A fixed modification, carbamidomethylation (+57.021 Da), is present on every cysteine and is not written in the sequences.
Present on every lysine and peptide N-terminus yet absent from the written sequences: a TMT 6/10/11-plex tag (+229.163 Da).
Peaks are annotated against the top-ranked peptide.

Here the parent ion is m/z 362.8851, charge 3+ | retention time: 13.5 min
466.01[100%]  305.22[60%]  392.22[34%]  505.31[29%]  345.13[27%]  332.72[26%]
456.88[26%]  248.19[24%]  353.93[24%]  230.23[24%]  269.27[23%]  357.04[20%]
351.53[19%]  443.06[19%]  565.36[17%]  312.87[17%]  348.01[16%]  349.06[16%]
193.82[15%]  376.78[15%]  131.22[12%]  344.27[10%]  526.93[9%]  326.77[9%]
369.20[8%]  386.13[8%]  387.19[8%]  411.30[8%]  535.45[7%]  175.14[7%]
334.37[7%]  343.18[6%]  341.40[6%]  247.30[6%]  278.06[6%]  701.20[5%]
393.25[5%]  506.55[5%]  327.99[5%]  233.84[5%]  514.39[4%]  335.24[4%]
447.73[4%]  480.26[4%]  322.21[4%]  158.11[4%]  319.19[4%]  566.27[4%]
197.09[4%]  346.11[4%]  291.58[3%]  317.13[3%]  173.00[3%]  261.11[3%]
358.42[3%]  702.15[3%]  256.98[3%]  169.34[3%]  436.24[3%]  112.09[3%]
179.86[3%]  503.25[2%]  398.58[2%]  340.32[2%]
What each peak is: 175.14 y1 +R, 392.22 y3 +GC, 505.31 y4 +L, 351.53 y6^2+ +PV, 386.13 b1 +R, 193.82 b1^2+, 376.78 b5^2+, 456.88 b6^2+ +C, 565.36 b3-NH3, 357.04 precursor-H2O^3+, 393.25 y3 isotope, 566.27 b3-NH3 isotope
Peptide: RPVLGCR
Certainty: strong, 95%
Formula: C43[13C]4H84N15[15N]O11S; Calculated monoisotopic mass: 1085.6331 Da; Intensity explained: 26%; Bond coverage: 5 of 6; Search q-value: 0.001; Organism: Homo sapiens; Observed mass: 1085.633 Da; Order not fixed by the main ion series: P2-V3

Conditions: Source organism: Homo sapiens. Conditions of this sample: run type: fraction series; material: hiPSC-derived pancreatic endocrine cells and adult pancreatic islets (mixed in TMT pool); extract: basic pH reversed-phase peptide fraction. The digest was prepared with trypsin. Acquisition details: instrument Orbitrap Fusion, fragmentation CID. Fragment masses are of low resolution, good to about 0.5 m/z.